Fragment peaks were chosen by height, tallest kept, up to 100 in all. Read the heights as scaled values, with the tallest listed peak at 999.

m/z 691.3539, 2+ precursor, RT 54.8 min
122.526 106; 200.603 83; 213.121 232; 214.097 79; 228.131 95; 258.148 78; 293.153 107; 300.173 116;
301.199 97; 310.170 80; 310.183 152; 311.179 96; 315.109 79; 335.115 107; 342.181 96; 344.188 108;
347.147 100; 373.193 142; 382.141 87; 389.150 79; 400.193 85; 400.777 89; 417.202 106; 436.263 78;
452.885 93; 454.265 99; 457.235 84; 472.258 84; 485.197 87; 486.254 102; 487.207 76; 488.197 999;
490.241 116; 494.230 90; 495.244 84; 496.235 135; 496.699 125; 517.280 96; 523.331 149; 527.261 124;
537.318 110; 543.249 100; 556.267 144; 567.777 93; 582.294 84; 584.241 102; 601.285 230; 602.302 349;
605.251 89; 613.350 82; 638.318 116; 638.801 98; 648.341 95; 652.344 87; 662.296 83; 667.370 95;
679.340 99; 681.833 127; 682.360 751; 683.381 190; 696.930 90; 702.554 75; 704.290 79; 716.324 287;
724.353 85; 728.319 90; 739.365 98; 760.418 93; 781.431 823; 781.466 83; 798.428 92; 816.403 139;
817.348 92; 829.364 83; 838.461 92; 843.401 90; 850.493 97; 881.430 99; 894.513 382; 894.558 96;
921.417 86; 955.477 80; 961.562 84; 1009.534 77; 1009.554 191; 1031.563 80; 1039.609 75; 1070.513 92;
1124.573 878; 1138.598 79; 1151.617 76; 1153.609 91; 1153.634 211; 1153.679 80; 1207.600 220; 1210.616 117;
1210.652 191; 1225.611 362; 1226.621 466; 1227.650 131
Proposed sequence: [+57.0215]-VTDDLVC[+57.0215]LVYK [probable, 90%]
Monoisotopic mass: 1380.6959 Da | Precursor error: -1.9 ppm | Explained intensity: 38% | Bonds covered: 7 of 10 | Source protein: Signal recognition particle 9 kDa protein (SRP9, P49458) | Protein positions: 42-52 | Neutral mass: 1380.693 Da
Explained peaks: 258.148 -> b2; 293.153 -> y2-NH3; 310.170 -> y2; 373.193 -> int LVC[+57.0215]; 472.258 -> int VC[+57.0215]LV; 488.197 -> b4; 601.285 -> b5; 682.360 -> y5; 781.431 -> y6; 894.513 -> y7; 1009.534 -> y8; 1124.573 -> y9; 1207.600 -> y10-H2O; 1225.611 -> y10; 1226.621 -> y10 13C

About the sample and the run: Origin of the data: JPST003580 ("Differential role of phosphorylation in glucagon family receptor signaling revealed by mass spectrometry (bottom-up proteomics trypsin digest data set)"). Origin (species): Homo sapiens. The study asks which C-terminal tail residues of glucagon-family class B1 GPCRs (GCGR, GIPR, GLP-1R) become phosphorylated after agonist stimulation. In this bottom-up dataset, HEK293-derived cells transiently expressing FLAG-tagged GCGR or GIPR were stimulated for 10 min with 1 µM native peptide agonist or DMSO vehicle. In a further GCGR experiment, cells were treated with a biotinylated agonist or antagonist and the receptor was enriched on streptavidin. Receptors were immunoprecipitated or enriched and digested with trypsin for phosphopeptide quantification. Sample conditions: strain: FreeStyle 293-F; material: cells; treatment: vehicle (DMSO); time: 10 min. Cleavage enzyme: trypsin.